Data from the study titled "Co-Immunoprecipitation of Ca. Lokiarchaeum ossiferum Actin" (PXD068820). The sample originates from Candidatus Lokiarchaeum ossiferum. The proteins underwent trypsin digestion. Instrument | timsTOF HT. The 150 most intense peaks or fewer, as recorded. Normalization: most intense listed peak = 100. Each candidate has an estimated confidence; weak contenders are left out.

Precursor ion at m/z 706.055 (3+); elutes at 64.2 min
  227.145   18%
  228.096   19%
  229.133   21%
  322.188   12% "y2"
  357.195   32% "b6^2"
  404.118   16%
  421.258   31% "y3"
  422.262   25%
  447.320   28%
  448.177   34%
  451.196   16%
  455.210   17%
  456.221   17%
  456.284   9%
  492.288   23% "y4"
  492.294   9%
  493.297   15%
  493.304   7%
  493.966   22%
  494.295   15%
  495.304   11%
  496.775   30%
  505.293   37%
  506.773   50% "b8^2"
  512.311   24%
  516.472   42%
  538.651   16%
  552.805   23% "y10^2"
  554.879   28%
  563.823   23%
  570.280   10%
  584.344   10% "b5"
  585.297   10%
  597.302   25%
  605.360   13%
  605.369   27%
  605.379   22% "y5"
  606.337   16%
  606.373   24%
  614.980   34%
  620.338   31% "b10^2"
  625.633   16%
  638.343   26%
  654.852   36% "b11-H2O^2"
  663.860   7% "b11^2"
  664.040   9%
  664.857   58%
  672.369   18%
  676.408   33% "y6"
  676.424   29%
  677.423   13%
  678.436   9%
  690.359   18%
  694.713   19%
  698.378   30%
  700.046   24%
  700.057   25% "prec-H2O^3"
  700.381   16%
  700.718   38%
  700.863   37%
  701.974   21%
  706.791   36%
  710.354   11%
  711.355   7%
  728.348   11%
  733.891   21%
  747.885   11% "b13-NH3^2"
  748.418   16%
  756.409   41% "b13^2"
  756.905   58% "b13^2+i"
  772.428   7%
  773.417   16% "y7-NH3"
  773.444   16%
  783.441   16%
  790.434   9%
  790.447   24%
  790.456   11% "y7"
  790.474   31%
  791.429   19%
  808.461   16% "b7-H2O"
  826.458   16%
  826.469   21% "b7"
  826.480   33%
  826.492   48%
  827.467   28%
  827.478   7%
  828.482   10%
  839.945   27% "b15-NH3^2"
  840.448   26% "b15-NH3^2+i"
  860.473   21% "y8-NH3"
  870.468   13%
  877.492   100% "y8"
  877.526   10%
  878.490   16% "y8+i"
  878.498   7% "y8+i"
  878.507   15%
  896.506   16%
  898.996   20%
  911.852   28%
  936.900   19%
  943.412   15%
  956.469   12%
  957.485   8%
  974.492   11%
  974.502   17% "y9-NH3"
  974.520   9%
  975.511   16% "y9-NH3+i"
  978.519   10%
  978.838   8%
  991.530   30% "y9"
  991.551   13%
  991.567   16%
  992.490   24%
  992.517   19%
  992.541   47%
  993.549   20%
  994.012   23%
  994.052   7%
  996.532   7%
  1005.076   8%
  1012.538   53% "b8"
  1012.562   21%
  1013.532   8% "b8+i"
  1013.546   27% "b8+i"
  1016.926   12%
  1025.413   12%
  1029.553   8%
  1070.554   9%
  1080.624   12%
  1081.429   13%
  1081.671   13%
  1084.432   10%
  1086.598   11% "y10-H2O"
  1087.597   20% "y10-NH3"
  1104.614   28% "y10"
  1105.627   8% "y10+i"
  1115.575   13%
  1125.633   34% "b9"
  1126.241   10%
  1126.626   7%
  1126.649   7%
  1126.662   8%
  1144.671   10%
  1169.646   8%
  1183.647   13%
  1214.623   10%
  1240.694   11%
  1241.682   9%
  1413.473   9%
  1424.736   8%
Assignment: KLENVEIWLNSNALAVFR
Confidence: near certain
Modifications: none
Formula: C97H154N26O27
Monoisotopic mass: 2115.1477 Da
Bonds covered: 12 of 17
Protein match: Ferredoxin--NADP reductase (NEF87_004805, A0ABY6HYA4)
Location: 190-207
Organism: Candidatus Lokiarchaeum
Neutral mass: 2115.143 Da
Order taken from the database: K1-V5, F17-R18